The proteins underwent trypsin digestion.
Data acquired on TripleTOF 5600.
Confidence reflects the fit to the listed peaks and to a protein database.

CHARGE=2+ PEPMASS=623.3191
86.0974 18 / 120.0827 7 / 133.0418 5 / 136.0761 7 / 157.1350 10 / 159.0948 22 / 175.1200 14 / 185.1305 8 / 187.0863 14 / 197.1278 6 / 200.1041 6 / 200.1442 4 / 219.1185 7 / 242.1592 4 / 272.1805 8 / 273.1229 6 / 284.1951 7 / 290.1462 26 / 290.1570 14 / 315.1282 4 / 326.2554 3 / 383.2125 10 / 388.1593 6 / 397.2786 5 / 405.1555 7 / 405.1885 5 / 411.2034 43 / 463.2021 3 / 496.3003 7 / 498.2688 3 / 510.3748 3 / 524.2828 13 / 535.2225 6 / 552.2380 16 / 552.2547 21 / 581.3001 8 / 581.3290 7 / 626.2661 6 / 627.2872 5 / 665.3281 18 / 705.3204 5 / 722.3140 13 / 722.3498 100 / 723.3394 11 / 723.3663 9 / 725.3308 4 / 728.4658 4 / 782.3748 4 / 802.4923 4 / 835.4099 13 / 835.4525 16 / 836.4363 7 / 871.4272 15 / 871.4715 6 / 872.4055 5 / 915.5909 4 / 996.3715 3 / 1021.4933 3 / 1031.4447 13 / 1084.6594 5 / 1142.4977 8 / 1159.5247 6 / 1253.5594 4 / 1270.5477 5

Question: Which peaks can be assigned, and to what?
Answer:
| m/z | ion |
|---|---|
| 175.12 | y1 +R |
| 290.15 | y2 +D |
| 552.24 | y4 +FD |
| 665.33 | y5 +L |
| 722.35 | y6 +G |
| 1021.49 | y8 +WL |
| 411.20 | b3 +(-17.03)-QIW |
| 524.28 | b4 +L |
| 581.30 | b5 +G |
| 273.12 | y2-NH3 |
| 535.22 | y4-NH3 |
| 705.32 | y6-NH3 |
| 197.13 | a2 |
| 383.21 | a3 |
| 284.20 | internal-LGL |
| 86.10 | imm(L/I) |
| 120.08 | imm(F) |

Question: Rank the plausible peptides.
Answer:
1) (-17.03)-QIWLGLFDDR 99%

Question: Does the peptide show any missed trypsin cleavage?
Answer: Missed cleavages: none.

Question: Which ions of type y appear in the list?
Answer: y1, y2, y4, y5, y6 and y8.